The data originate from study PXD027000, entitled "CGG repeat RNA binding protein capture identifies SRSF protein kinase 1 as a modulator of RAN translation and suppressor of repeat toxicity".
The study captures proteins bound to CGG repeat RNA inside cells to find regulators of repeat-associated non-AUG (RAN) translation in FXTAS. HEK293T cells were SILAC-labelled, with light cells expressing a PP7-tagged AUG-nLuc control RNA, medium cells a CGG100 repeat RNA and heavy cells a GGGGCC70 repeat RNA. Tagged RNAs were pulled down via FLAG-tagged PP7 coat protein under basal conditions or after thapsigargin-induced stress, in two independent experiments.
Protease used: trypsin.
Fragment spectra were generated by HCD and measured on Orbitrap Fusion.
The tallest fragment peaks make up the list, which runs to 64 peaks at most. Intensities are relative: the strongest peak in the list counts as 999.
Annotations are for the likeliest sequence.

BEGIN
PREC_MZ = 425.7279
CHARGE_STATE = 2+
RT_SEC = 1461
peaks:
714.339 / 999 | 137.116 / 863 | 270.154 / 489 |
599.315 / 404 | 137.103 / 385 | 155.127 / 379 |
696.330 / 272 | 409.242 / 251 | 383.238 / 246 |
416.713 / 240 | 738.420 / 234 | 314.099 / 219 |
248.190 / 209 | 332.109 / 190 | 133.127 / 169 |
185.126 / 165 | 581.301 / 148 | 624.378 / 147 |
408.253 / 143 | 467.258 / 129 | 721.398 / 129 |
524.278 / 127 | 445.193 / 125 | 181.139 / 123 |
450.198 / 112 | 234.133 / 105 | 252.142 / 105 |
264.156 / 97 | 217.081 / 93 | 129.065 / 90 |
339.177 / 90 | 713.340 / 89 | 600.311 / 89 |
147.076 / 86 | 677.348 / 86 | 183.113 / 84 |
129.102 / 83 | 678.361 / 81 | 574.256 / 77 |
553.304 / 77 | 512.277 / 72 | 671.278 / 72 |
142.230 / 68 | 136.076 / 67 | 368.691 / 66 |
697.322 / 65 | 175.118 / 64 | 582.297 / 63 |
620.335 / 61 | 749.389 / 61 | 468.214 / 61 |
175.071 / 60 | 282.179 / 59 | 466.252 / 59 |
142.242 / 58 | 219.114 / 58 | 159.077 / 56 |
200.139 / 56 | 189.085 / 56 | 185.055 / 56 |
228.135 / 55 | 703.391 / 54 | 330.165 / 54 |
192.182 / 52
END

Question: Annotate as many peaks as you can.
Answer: {"137.116": "y1-H2O", "155.127": "y1", "234.133": "b2-H2O", "252.142": "b2", "270.154": "y2", "314.099": "internal-DSE-H2O", "330.165": "internal-SEL", "332.109": "internal-DSE", "339.177": "b3", "383.238": "y3", "445.193": "internal-DSEL", "468.214": "b4", "512.277": "y4", "553.304": "a5", "581.301": "b5", "582.297": "y5-NH3", "599.315": "y5", "696.330": "b6", "697.322": "y6-NH3", "714.339": "y6"}

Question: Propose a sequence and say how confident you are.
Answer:
#1 K[+8.0142]DSELDK[+8.0142]: firm

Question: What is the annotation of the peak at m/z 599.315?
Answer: The signal at m/z 599.315 is annotated y5: the last 5 residues (SELDK), charge 1+.

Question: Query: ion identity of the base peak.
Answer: The signal at m/z 714.339 is annotated y6: the last 6 residues (DSELDK), charge 1+.

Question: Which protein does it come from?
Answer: Protein phosphatase 1B (PPM1B, O75688), residues 308 to 314.